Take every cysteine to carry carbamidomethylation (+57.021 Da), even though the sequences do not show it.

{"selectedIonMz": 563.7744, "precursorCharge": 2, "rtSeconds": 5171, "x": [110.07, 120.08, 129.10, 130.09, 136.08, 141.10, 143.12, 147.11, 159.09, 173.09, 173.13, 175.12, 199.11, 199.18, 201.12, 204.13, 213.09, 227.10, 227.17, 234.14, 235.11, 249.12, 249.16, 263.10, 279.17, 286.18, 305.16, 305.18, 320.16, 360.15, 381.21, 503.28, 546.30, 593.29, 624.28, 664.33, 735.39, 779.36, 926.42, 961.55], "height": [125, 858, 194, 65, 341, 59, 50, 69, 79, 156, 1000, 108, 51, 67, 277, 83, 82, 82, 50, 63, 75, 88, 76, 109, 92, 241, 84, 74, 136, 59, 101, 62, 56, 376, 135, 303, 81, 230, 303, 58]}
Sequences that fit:
1) SLFDAPDFSK | very strong, 99%
Mods: none; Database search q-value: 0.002; From protein: Pigment epithelium-derived factor (SERPINF1, Q95121); Location: 334-343; Species: Bos taurus; Termini: one end was not made by the enzyme; Stretches of unproven order: S1-L2, P6-D7
Ion assignments:
m/z 173.13: a2
m/z 120.08: imm F
m/z 593.29: y5
m/z 926.42: y8
m/z 664.33: y6
m/z 201.12: b2
m/z 779.36: y7
m/z 129.10: y1-H2O
m/z 263.10: int FD
m/z 381.21: y3
m/z 213.09: int PD
m/z 235.11: int FS
m/z 147.11: y1
m/z 130.09: y1-NH3
m/z 234.14: y2
m/z 360.15: int PDF

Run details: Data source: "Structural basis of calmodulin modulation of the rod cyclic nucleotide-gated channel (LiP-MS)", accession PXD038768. Sample from Bos taurus. Experimental condition: material: rod outer segment membranes. The protein sample was treated with trypsin for digestion. The instrument was Orbitrap Exploris 480, and the fragmentation method was HCD.